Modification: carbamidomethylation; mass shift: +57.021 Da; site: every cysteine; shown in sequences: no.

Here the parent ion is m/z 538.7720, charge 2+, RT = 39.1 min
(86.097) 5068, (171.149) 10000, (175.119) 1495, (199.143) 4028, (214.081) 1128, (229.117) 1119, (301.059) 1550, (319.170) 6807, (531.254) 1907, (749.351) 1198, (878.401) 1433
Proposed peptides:
1. VVEFAPDGSR (confidence 0.99)
Mods: none; Calculated mass: 1075.5298 Da; Explained intensity: 78%; Cleavages seen: 5 of 9; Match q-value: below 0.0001; Neutral mass: 1075.529 Da; Residues the ladder does not order: F4-A5, P6-D7, G8-S9
Fragment annotation:
a2 171.149
y1 175.119
b2 199.143
int. VE 229.117
y3 319.170
y5 531.254
y7 749.351
y8 878.401

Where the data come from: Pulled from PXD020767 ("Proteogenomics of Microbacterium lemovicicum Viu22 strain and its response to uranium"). The specimen is from Microbacterium sp. LEw-1055. Experimental condition: strain: Viu22. The peptides come from proteins digested with trypsin. Mass spectrometer used: Q Exactive HF.